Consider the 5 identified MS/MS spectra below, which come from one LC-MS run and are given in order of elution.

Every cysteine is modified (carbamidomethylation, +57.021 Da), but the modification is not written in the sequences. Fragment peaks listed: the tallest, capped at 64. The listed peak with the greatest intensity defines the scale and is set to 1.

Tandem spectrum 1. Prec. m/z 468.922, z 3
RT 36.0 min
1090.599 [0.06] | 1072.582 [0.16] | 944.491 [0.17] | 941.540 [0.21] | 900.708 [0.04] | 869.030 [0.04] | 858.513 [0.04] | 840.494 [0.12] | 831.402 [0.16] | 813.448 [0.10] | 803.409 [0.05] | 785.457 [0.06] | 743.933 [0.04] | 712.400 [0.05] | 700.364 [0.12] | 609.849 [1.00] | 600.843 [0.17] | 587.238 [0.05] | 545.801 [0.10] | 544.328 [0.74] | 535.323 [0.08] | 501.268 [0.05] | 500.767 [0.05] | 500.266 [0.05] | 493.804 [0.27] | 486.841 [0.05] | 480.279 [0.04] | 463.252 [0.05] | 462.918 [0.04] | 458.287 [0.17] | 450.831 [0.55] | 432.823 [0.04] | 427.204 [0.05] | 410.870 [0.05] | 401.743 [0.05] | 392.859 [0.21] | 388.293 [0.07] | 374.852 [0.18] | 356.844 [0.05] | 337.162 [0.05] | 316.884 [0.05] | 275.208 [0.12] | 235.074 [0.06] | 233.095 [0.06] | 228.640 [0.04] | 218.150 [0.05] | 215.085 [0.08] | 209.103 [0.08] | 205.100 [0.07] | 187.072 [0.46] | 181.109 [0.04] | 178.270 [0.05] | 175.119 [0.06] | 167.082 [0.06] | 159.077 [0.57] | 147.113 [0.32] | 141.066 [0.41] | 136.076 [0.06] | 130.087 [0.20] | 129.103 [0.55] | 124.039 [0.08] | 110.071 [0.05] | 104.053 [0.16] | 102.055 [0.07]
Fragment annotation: 102.055 (imm(E)), 104.053 (imm(M)), 129.103 (y1-H2O), 130.087 (y1-NH3), 147.113 (y1), 159.077 (a2), 187.072 (b2), 205.100 (internal MT-CO), 215.085 (internal MT-H2O), 233.095 (internal MT), 275.208 (y2), 388.293 (y3), 401.743 (y6++), 458.287 (y7++), 462.918 (prec-H2O+++), 463.252 (prec-NH3+++), 493.804 (y8++), 535.323 (y9-H2O++), 544.328 (y9++), 600.843 (y10-H2O++), 609.849 (y10++), 785.457 (y6-NH3)
Shortlist:
1) GEMTALREELKK (prob. 0.99)
Calculated mass: 1403.7442 Da

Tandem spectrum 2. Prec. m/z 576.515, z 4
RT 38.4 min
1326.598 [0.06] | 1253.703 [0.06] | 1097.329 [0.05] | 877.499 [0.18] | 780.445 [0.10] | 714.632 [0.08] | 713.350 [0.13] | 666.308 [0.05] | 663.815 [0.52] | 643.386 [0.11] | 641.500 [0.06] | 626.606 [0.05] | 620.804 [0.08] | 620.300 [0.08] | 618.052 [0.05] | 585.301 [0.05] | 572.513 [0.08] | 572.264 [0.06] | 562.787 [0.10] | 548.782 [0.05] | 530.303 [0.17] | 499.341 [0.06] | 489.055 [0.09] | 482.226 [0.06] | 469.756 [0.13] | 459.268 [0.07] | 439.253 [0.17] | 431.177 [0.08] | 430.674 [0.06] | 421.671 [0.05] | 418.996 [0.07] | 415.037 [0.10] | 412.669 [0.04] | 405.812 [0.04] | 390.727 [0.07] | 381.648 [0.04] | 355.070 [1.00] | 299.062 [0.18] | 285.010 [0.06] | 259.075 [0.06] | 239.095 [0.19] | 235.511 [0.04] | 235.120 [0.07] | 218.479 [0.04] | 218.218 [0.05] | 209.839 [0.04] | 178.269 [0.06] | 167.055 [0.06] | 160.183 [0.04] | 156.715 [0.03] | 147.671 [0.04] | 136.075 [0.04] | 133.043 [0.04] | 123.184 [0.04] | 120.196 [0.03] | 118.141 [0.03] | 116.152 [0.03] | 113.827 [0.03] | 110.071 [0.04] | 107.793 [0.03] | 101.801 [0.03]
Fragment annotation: 110.071 (imm(H)), 133.043 (imm(C(cam))), 259.075 (b2-NH3), 390.727 (y7++), 430.674 (b7-H2O++), 439.253 (y8++), 459.268 (y4), 530.303 (y5), 562.787 (y10++), 572.264 (prec-NH3++++), 572.513 (prec-NH3++++ 13C), 620.300 (y11++), 620.804 (y11++ 13C), 643.386 (y6), 663.815 (y12++), 713.350 (y13++), 780.445 (y7), 877.499 (y8)
Shortlist:
1) QM(+15.99)EKDETVSDCSPHIANIGR (prob. 0.90)
Calculated mass: 2302.0318 Da

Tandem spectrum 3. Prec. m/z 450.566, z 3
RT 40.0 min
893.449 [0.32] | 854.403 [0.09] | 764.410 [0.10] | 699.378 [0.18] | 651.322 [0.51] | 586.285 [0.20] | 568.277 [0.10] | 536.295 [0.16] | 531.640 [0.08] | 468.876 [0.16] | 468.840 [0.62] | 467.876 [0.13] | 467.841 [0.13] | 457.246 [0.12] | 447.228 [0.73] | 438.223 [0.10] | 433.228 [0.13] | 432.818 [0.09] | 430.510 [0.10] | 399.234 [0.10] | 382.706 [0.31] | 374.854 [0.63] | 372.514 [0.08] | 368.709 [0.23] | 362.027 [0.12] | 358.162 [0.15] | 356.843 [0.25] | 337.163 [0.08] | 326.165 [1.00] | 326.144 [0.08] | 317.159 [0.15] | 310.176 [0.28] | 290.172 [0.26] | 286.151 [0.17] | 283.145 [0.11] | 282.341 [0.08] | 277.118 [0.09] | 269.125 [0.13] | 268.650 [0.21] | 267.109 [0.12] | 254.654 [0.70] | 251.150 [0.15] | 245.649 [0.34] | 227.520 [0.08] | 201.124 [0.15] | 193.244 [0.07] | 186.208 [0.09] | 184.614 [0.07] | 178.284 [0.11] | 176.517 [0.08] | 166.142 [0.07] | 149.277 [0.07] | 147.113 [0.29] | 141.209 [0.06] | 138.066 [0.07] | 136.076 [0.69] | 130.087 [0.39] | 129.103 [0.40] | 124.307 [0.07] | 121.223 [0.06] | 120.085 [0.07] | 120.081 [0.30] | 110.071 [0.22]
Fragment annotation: 110.071 (imm(H)), 120.081 (imm(F)), 129.103 (y1-H2O), 130.087 (y1-NH3), 136.076 (imm(Y)), 147.113 (y1), 251.150 (internal LH), 268.650 (b4++), 269.125 (b2-NH3), 277.118 (internal EF), 286.151 (b2), 310.176 (y2), 317.159 (b5-H2O++), 326.165 (b5++), 358.162 (internal DIE), 382.706 (b6++), 399.234 (b3), 438.223 (b7-H2O++), 447.228 (b7++), 457.246 (y3), 536.295 (b4), 568.277 (y4-H2O), 586.285 (y4), 651.322 (b5), 699.378 (y5), 764.410 (b6), 893.449 (b7)
Shortlist:
1) ERLHDIEFYK (prob. 0.99)
Calculated mass: 1348.6776 Da

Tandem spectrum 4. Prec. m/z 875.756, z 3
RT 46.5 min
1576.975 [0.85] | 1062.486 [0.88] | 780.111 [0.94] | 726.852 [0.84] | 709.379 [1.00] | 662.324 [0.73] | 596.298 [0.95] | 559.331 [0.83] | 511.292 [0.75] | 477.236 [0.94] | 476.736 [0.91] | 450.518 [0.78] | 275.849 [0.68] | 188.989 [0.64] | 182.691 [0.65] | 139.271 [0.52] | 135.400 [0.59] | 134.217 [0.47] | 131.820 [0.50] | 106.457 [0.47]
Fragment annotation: 476.736 (b8++), 477.236 (b8++ 13C), 559.331 (y5), 596.298 (b5), 662.324 (b11++), 709.379 (b6), 1062.486 (b18++)
Shortlist:
1) KMQAHIQDLEEQLDEEEGARQK (prob. 0.90)
Calculated mass: 2624.2500 Da

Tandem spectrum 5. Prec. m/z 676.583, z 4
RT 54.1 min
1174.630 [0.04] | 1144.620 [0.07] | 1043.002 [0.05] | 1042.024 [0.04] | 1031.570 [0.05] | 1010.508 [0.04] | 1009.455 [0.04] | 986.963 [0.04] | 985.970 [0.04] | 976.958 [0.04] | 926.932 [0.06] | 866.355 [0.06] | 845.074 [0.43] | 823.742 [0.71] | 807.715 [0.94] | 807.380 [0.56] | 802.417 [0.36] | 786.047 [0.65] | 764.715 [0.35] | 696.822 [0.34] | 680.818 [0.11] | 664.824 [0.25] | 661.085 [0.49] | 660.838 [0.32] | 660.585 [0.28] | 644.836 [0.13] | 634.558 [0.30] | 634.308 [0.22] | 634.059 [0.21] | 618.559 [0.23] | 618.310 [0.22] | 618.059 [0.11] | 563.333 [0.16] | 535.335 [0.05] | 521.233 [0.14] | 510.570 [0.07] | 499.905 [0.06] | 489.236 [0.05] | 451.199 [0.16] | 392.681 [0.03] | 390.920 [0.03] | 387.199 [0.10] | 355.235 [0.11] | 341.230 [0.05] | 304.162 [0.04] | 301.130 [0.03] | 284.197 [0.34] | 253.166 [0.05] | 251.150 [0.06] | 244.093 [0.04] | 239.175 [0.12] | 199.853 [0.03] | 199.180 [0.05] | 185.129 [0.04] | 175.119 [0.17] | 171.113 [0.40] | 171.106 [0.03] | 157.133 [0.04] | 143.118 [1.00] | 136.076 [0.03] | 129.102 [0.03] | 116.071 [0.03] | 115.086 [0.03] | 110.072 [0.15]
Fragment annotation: 110.072 (imm(H)), 136.076 (imm(Y)), 143.118 (a2), 171.113 (b2), 175.119 (y1), 284.197 (b3), 304.162 (y2), 387.199 (y3-CH4SO), 451.199 (y3), 510.570 (y12+++), 634.059 (y20++++), 634.308 (y20++++ 13C), 634.558 (y20++++ 13C2), 660.585 (prec-CH4SO++++), 660.838 (prec-CH4SO++++ 13C), 661.085 (prec-CH4SO++++ 13C2), 664.824 (y11-CH4SO++), 696.822 (y11++), 807.380 (y19+++), 807.715 (y19+++ 13C), 845.074 (y20+++), 866.355 (y6), 1174.630 (b10)
Shortlist:
1) GLLTIRYPMEHGVVRDWNDM(+15.99)ER (prob. 0.90)
Calculated mass: 2702.3057 Da

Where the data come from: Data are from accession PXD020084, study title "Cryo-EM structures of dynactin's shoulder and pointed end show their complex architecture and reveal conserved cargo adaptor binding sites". This one is from Homo sapiens. Purified dynactin crosslinked with BS3, acetone precipitated, reduced, alkylated, Lys-C/trypsin digested; crosslinks enriched by SCX or peptide SEC fractionation; nanoLC on 50 cm EASY-Spray column, Orbitrap Fusion Lumos data-dependent acquisition. The sample: run type: fraction series; material: purified dynactin complex from brain; treatment: BS3 crosslinking; dose: 1.5 mM BS3; time: 2 hours crosslinking at 4 °C; extract: strong cation exchange crosslink enrichment; fraction: SCX fractions 22-23. Enzyme used for proteolysis: trypsin. The data come from Orbitrap Fusion Lumos.